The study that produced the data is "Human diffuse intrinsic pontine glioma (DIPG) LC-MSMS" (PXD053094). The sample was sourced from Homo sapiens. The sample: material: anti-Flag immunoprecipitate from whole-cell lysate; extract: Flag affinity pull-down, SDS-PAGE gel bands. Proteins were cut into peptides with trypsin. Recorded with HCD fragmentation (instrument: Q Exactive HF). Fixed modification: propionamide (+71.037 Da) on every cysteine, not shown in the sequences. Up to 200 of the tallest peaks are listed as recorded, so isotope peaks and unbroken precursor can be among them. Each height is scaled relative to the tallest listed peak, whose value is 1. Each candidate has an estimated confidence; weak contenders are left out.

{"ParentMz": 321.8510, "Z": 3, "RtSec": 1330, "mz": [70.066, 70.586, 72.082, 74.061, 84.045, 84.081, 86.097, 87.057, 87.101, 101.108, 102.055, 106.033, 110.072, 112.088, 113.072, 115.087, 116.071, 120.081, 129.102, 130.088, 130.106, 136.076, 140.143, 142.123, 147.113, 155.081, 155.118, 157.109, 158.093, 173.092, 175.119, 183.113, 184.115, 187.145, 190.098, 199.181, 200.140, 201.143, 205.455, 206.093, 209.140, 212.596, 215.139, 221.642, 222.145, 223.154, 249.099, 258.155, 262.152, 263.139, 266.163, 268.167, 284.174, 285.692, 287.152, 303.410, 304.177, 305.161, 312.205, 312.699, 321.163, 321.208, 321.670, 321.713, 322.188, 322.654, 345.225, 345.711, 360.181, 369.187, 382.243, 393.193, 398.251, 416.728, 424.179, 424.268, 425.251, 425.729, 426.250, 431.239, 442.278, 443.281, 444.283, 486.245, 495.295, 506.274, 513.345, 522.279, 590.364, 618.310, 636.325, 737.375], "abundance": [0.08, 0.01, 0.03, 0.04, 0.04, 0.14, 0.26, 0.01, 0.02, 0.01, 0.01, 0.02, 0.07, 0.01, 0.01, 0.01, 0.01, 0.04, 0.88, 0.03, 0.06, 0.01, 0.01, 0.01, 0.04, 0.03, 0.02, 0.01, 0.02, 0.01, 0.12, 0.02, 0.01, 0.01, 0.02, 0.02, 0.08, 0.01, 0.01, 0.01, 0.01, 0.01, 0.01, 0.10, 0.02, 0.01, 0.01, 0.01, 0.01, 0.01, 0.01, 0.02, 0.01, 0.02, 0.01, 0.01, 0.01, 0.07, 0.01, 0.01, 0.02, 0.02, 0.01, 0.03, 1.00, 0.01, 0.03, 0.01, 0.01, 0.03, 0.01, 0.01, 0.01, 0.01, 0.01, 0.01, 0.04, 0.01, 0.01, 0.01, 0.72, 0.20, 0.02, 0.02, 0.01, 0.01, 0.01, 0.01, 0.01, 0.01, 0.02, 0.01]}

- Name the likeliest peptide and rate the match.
  LLTNTHHK (confidence 99%)

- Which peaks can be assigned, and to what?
  147.11 y1+, 74.06 y1++, 284.17 y2+, 522.28 y4+, 636.33 y5+, 737.38 y6+, 369.19 y6++, 425.73 y7++, 129.10 y1-H2O+, 130.09 y1-NH3+, 266.16 y2-H2O+, 618.31 y5-H2O+, 360.18 y6-H2O++, 416.73 y7-H2O++, 199.18 a2+, 84.08 immonium K-NH3, 86.10 immonium L/I, 87.06 immonium N, 101.11 immonium K, 110.07 immonium H, 87.10 immonium L/I M+1, 130.11 y1-H2O+ M+1

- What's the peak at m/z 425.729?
  m/z 425.729 is y7++: the last 7 residues (LTNTHHK), charge 2+.

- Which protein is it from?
  Putative ATP-dependent RNA helicase DHX57 (DHX57, Q6P158), residues 424 to 431.

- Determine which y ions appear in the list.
  y1, y2, y4, y5, y6 and y7.